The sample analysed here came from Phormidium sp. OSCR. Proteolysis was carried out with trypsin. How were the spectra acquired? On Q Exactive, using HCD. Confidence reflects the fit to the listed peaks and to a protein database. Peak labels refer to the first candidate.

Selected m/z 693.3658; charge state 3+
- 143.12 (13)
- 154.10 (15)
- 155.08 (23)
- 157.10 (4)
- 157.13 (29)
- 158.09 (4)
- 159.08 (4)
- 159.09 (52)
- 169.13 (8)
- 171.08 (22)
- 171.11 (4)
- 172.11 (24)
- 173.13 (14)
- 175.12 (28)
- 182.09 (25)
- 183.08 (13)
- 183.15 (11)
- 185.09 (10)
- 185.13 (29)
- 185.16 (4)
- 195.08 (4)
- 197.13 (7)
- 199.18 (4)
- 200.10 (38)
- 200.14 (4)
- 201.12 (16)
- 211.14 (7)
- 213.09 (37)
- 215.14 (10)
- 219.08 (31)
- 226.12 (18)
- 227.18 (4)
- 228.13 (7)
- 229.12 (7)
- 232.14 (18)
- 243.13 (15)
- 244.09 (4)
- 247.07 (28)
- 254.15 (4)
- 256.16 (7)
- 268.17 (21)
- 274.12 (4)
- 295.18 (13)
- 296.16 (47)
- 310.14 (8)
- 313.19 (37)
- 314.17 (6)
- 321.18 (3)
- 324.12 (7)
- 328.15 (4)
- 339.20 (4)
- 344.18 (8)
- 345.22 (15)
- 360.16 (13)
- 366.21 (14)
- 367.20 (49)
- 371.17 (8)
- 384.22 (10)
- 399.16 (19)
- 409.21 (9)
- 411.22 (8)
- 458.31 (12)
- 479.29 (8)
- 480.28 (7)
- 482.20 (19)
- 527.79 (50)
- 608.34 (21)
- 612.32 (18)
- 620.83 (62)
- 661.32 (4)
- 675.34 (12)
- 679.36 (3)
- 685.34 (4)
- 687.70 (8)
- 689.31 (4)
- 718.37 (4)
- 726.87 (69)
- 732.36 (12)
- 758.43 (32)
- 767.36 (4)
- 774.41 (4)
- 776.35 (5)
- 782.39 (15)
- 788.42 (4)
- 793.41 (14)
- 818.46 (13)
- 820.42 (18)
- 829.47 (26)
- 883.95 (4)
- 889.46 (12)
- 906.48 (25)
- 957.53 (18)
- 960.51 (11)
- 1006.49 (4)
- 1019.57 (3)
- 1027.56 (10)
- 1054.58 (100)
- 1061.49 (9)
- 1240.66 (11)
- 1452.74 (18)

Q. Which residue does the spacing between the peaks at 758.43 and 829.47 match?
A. The interval measures 71.04 and matches alanine (A), residue mass 71.04.

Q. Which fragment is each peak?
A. 175.12 y1; 232.14 y2; 345.22 y3; 458.31 y4; 758.43 y6; 829.47 y7; 957.53 y8; 1054.58 y9; 527.79 y9^2; 1240.66 y10; 620.83 y10^2; 1452.74 y12; 726.87 y12^2; 200.10 b2; 313.19 b3; 384.22 b4; 158.09 y1-NH3; 612.32 y10-NH3^2; 782.39 y13-H2O^2; 182.09 b2-H2O; 183.08 b2-NH3; 295.18 b3-H2O; 296.16 b3-NH3; 366.21 b4-H2O; 367.20 b4-NH3; 479.29 b5-H2O; 480.28 b5-NH3; 608.34 b6-H2O; 820.42 b8-H2O; 1006.49 b9-H2O; 172.11 a2; 687.70 precursor-NH3^3; 143.12 internal-LG-CO; 157.13 internal-AI-CO; 171.11 internal-LG; 185.09 internal-PD-CO; 185.13 internal-AI; 199.18 internal-LL-CO; 213.09 internal-PD; 215.14 internal-LE-CO; 226.12 internal-PQ; 227.18 internal-LL; 243.13 internal-LE; 256.16 internal-AIA; 314.17 internal-ALE; 399.16 internal-PDW; 411.22 internal-ALEP; 159.09 imm(W)

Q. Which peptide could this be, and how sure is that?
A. QAIALEPDWPQAHYLLGR
Confidence: very high, 99%

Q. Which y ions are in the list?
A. y1, y2, y3, y4, y6, y7, y8, y9, y10 and y12.

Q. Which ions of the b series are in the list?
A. b2, b3 and b4.

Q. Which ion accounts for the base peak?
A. Identity of m/z 1054.58: y9 - the last 9 residues (PQAHYLLGR), charge 1+.